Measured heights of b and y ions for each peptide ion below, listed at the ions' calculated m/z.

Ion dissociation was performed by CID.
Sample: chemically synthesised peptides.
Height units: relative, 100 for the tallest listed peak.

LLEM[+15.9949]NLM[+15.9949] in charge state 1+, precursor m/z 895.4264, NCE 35
[730.380,100] b6
[617.296,35] b5
[669.258,28] y5
[540.216,17] y4
[503.253,9] b4
[393.180,6] y3
[782.342,5] y6
[279.137,2] y2
[356.218,2] b3

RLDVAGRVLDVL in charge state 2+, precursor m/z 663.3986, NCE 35
[548.317,100] b10(2+)
[941.578,21] y9
[385.219,20] b3
[597.851,7] b11(2+)
[490.804,4] b9(2+)
[1056.605,3] y10
[386.240,2] y7(2+)
[484.288,2] b4
[555.325,2] b5
[612.346,2] b6
[842.509,2] y8
[1169.689,2] y11
[270.192,1] b2
[434.262,1] b8(2+)
[558.350,1] y5
[771.472,1] y7

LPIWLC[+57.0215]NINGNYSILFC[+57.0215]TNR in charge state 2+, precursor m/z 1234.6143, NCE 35
[1458.720,100] b12
[810.393,98] y6
[1010.549,74] b8
[697.309,59] y5
[1344.636,43] y11
[1173.572,37] y9
[550.240,33] y4
[923.477,29] y7
[1073.004,29] y17(2+)
[1845.837,26] y15
[1685.806,23] y14
[1571.763,17] y13
[1124.592,16] b9
[897.465,15] b7
[1658.836,15] b14
[1958.921,13] y16
[510.307,12] b4
[623.392,11] b5
[1287.615,11] y10
[1771.920,11] b15
[783.422,10] b6
[1181.614,10] b10
[1295.656,8] b11
[1918.988,8] b16
[1545.752,6] b13
[390.210,5] y3
[979.964,5] y16(2+)
[1178.072,5] y19(2+)
[1129.546,4] y18(2+)
[672.822,3] y11(2+)
[843.407,2] y14(2+)

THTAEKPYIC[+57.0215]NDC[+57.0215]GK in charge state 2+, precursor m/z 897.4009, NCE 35
[1126.466,100] y9
[866.349,35] y7
[778.348,32] y13(2+)
[1254.561,25] y10
[540.241,24] b5
[753.265,23] y6
[668.336,22] b6
[1041.536,17] b9
[1430.637,17] b12
[364.165,16] y3
[1454.640,12] y12
[1555.688,12] y13
[824.348,7] b14(2+)
[1383.603,7] y11
[340.162,6] b3
[593.235,6] y5
[795.837,5] b13(2+)
[846.877,5] y14(2+)
[1201.567,5] b10
[411.199,4] b4
[928.452,4] b8
[1029.413,3] y8
[1315.610,3] b11
[479.192,2] y4
[627.784,2] y10(2+)
[715.822,2] b12(2+)
[727.824,2] y12(2+)
[765.389,2] b7

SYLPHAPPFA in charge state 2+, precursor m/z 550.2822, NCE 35
[736.378,100] y7
[505.758,58] b9(2+)
[849.462,49] y8
[251.103,47] b2
[425.235,42] y8(2+)
[364.187,24] b3
[431.229,23] y4
[669.336,21] b6
[432.224,15] b8(2+)
[766.388,8] b7
[334.176,7] y3
[502.266,6] y5
[598.298,5] b5
[1010.509,4] b9
[639.325,3] y6
[237.123,2] y2
[461.239,2] b4
[863.441,2] b8